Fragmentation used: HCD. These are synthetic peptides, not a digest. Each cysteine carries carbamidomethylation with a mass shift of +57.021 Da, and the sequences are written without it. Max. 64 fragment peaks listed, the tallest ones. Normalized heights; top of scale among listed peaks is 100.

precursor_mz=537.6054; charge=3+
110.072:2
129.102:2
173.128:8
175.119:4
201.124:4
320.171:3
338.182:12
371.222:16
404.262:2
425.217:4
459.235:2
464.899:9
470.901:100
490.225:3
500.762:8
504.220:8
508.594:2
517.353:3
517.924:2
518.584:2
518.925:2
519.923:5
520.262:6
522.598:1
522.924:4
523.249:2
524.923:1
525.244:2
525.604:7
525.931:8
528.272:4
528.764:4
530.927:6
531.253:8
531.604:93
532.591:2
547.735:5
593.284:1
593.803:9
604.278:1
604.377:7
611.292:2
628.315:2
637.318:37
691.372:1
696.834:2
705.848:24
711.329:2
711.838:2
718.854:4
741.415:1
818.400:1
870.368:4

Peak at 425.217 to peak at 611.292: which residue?
The match is tryptophan (W): gap 186.075, residue mass 186.079.

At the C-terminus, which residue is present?
The residue is arginine (R).

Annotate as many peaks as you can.
110.072	H immonium
173.128	a2
175.119	y1
201.124	b2
320.171	b3-H2O
338.182	b3
371.222	y6^2
404.262	y3
425.217	b4
470.901	y12^3
500.762	y9^2
504.220	b9^2
508.594	y13^3
531.604	parent-H2O^3
547.735	b10^2
593.284	b5-H2O
593.803	y10^2
604.278	b11^2
604.377	y5
611.292	b5
628.315	y11-H2O^2
637.318	y11^2
705.848	y12^2
718.854	b13^2
870.368	b8

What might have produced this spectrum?
SLHSWGSDHSLTKR
Probability: 99%